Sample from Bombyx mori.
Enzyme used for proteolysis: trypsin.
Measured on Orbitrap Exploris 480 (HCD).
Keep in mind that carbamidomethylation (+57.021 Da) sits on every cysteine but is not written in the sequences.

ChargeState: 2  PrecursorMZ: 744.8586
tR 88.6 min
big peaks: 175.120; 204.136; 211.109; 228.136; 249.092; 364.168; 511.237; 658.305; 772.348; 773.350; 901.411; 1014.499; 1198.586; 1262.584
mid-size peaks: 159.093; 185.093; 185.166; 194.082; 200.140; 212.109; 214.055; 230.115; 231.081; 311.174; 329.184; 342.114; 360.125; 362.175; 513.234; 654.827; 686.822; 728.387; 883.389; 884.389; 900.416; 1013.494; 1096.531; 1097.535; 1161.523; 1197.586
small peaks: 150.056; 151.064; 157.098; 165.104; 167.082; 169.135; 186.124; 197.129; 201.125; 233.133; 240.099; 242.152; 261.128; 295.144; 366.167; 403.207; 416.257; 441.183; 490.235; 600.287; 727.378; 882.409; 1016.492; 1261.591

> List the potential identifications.
* VQTM[Oxidation]LQNFFCGK: 0.99

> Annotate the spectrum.
b2 (228.136); y3 (364.168); y2 (204.136); y4 (511.237); b2-NH3 (211.109); y6 (772.348); int(TM[Oxidation]) (249.092); y5 (658.305); y7 (900.416); b3 (329.184); y8 (1013.494); y7-NH3 (883.389); b3-H2O (311.174); y9-CH4SO (1096.531); y10-CH4SO (1197.586); a2 (200.140); int(TM[Oxidation]L) (362.175); int(TM[Oxidation]-H2O) (231.081); int(QT) (230.115); y2-H2O (186.124); int(QTM[Oxidation]L) (490.235); int(LQ) (242.152); int(FF) (295.144); int(M[Oxidation]L) (261.128); int(M[Oxidation]L-CO) (233.133)